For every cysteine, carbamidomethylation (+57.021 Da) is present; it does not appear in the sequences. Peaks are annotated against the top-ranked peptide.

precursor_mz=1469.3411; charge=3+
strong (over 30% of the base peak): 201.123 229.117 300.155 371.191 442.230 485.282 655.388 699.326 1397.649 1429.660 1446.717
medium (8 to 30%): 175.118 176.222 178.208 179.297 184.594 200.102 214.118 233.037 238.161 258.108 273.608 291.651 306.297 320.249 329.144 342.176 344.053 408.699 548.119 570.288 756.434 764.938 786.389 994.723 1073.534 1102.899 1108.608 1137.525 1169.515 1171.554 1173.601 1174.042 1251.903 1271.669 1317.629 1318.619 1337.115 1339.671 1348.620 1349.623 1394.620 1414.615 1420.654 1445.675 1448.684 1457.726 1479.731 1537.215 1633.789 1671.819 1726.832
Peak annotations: y1 175.12, a2 201.12, internal-AAA 214.12, b2 229.12, b3 300.16, internal-AQE 329.14, internal-AAAQ 342.18, b4 371.19, b5 442.23, y4 485.28, b6 570.29, y6 655.39, b7 699.33, y7 756.43, y10-CH4SO 1073.53, y10 1137.53, y12-CH4SO 1271.67
Top hit: DLAAAQEQWEEDSKNNRIEVTEDNVADVVSM[Oxidation]M[Oxidation]TGIPVNR
Posterior probability: 90%
Modified residues: oxidation on M31 and oxidation on M32
Molecular formula: C182H293N53O70S2
Theoretical neutral mass: 4405.0438 Da
Error: -9.6 ppm
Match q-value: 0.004
Source protein: ATPase AAA-2 domain protein (Fjoh_2583, A5FGR7)
Location: 482-520
Organism: Flavobacterium johnsoniae
Measured neutral mass: 4405.001 Da

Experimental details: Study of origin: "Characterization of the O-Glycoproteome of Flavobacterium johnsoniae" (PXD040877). The sample was prepared from Flavobacterium johnsoniae UW101. Experimental condition: strain: UW101; material: soluble fraction; extract: SDS-PAGE gel bands, trypsin digest. Proteins were cut into peptides with trypsin. Instrument of acquisition: Orbitrap Fusion Lumos.